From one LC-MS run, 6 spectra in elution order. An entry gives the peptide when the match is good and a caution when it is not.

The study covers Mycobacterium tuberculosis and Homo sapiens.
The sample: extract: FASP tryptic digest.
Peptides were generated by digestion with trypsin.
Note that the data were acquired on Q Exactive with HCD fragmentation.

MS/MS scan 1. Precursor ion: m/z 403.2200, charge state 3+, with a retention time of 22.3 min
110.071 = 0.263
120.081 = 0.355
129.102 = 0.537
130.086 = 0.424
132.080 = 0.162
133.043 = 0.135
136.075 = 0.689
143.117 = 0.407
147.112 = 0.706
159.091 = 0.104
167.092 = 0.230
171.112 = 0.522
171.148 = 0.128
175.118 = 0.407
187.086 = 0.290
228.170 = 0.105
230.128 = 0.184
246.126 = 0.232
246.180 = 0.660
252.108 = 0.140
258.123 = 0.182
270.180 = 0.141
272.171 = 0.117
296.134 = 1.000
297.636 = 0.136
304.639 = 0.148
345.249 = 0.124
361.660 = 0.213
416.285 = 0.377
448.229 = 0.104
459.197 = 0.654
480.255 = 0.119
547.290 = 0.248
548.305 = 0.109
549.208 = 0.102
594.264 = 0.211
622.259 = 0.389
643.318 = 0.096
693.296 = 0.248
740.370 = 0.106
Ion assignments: y1 +K 147.112, y2 +V 246.180, y3 +V 345.249, y4 +A 416.285, b2 +TH(+57.02) 296.134, b3 +Y 459.197, b4 +Y 622.259, b5 +A 693.296, y1-H2O 129.102, y1-NH3 130.086, y2-H2O 228.170, a4 594.264, int. AV-CO 143.117, int. AV 171.112, int. VAV 270.180, immonium H 110.071, immonium Y 136.075
Best candidate: TH(+57.02)YYAVAVVK
Reliability: 55%
Could also be: (+57.02)-THYYAVAVVK [20%]
Precursor neutral mass: 1206.638 Da

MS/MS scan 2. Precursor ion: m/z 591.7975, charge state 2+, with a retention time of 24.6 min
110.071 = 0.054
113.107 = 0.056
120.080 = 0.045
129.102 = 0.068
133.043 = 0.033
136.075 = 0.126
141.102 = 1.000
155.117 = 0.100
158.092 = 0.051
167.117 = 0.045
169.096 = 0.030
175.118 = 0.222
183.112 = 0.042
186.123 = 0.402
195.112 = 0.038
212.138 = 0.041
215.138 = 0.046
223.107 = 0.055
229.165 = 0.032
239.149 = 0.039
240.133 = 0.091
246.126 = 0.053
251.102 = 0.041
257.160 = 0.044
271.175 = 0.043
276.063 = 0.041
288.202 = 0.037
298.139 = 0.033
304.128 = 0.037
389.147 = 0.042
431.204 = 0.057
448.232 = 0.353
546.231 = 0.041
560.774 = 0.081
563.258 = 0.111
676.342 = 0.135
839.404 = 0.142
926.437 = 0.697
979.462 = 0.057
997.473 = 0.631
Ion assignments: y1 +R 175.118, y2 +I 288.202, y3 +C(+57.02) 448.232, y4 +D 563.258, y5 +L 676.342, y6 +Y 839.404, y7 +S 926.437, y8 +A 997.473, b1 +(+57.02)-K 186.123, b2 +A 257.160, y1-NH3 158.092, y2-NH3 271.175, y3-NH3 431.204, y4-NH3 546.231, y8-H2O 979.462, b2-H2O 239.149, b2-NH3 240.133, a2 229.165, int. SY-CO 223.107, int. SY 251.102, int. DC(+57.02) 276.063, int. LDC(+57.02) 389.147, immonium C(cam) 133.043, immonium Y 136.075
Best candidate: (+57.02)-KASYLDC(+57.02)IR
Reliability: 80%
Could also be: K(+57.02)ASYLDC(+57.02)IR [10%]
Precursor neutral mass: 1181.580 Da

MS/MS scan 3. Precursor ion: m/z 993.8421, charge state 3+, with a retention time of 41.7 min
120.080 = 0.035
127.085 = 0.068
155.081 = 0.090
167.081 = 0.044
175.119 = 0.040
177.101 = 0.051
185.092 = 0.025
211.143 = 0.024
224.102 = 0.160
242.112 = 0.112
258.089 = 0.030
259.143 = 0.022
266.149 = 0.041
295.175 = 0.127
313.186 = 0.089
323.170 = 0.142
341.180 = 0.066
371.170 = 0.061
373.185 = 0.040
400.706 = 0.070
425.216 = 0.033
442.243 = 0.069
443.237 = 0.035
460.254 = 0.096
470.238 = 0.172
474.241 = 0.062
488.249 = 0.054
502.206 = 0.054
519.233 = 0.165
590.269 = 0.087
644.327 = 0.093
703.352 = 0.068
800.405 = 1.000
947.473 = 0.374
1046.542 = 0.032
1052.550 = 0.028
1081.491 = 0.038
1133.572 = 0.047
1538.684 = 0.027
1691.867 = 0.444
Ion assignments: y1 +R 175.119, b5 502.206, immonium F 120.080
Best candidate: ETAEAYLGKKVTHAVVTVPAYFN(+0.98)DAQR
Reliability: 15%
Could also be: ETAEAYLGKKVTHAVVTVPAYFNDAQ(+0.98)R [5%]; DLMVTASSETSISLIWTKASGPIDHYR picked at isotope +1 [5%]
Precursor neutral mass: 2978.504 Da

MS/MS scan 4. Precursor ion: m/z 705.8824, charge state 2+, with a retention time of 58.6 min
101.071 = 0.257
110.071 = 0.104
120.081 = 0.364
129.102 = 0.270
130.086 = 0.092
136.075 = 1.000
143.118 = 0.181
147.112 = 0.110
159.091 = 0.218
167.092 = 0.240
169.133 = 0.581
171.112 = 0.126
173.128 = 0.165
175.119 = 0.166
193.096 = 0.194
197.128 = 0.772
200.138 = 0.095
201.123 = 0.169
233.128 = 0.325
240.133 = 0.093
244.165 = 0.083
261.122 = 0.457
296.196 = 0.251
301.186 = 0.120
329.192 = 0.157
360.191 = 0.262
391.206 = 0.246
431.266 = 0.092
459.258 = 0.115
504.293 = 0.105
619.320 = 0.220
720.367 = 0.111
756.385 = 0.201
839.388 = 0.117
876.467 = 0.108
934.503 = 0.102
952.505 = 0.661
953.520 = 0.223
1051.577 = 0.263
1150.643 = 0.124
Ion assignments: y6 756.385, y8 +PV 952.505, y9 +V 1051.577, y10 +V 1150.643, b2 +YP 261.122, b3 +V 360.191, b4 +V 459.258, y8-H2O 934.503, a2 233.128, a4 431.266, int. PVV 296.196, int. PVH(+57.02) 391.206, int. PVH(+57.02)L 504.293, int. PVH(+57.02)LD 619.320, int. PVH(+57.02)LDT 720.367, immonium H 110.071, immonium Y 136.075
Best candidate: YPVVPVH(+57.02)LDTTI
Reliability: 30%
Could also be: YPVVPVHLD(+57.02)TTI [10%]
Precursor neutral mass: 1409.750 Da

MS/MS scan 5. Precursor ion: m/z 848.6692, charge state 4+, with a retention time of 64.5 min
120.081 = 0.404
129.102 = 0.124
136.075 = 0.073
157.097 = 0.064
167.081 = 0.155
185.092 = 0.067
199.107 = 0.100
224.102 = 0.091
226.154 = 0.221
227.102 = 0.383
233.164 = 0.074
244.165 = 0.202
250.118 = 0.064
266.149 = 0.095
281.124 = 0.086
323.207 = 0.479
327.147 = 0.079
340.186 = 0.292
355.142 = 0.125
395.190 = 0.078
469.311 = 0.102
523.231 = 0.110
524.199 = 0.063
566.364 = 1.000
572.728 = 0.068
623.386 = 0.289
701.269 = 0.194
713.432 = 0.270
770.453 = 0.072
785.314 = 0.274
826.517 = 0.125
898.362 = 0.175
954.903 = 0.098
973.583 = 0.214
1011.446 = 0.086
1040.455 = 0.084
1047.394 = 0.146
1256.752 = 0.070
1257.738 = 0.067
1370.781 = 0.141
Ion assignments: y2 +PK 244.165, y4 +PK 469.311, y5 +P 566.364, y6 +F 713.432, y7 +L 826.517, y8 +F 973.583, y13 1370.781, b8 1047.394, b8++ 524.199, b9++ +P 572.728, b11++ +PC(+57.02) 701.269, b13++ +PA 785.314, b15++ +PE 898.362, b16++ +L 954.903, b17++ +L 1011.446, y1-H2O 129.102, y2-H2O 226.154, int. PS-CO 157.097, int. PS-H2O 167.081, int. PS 185.092, int. PE-CO 199.107, int. PE 227.102, int. PAP 266.149, int. PPK 323.207, int. PEL 340.186, int. C(+57.02)PP 355.142, int. PAPE 395.190, int. PPC(+57.02)PA 523.231, immonium F 120.081
Best candidate: SC(+57.02)DKTH(+57.02)TC(+57.02)PPC(+57.02)PAPELLGGPSVFLFPPKPK
Reliability: 25%
Could also be: SC(+57.02)D(+57.02)KTHTC(+57.02)PPC(+57.02)PAPELLGGPSVFLFPPKPK [5%]; SC(+57.02)DK(+57.02)THTC(+57.02)PPC(+57.02)PAPELLGGPSVFLFPPKPK [5%]
Precursor neutral mass: 3390.648 Da

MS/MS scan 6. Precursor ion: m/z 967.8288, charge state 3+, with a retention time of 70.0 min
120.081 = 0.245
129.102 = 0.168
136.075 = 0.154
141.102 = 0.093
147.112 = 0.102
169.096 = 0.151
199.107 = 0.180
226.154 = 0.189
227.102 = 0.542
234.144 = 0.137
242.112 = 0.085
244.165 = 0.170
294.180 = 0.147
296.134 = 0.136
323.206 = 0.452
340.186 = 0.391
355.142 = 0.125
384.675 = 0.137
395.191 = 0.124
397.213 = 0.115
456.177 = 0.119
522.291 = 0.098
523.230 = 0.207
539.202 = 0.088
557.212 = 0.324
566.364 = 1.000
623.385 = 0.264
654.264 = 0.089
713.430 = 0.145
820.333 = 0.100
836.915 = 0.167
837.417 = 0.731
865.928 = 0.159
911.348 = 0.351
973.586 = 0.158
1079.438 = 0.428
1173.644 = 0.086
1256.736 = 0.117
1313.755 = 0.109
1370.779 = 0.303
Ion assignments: y1 +K 147.112, y2 +P 244.165, y5 +PPK 566.364, y6 +F 713.430, y8 +FL 973.586, y11 +PSV 1256.736, y12 +G 1313.755, y13 +G 1370.779, b2 +TH(+57.02) 296.134, b4 +TC(+57.02) 557.212, b5 +P 654.264, b7 +PC(+57.02) 911.348, b7++ 456.177, b9 +PA 1079.438, y1-H2O 129.102, y2-H2O 226.154, b4-H2O 539.202, int. PA-CO 141.102, int. PA 169.096, int. PE-CO 199.107, int. PE 227.102, int. GPS 242.112, int. PPK 323.206, int. PEL 340.186, int. C(+57.02)PP 355.142, int. PAPE 395.191, int. PPC(+57.02)PA 523.230, immonium F 120.081
Best candidate: TH(+57.02)TC(+57.02)PPC(+57.02)PAPELLGGPSVFLFPPKPK
Reliability: 40%
Could also be: (+57.02)-THTC(+57.02)PPC(+57.02)PAPELLGGPSVFLFPPKPK [30%]
Precursor neutral mass: 2900.465 Da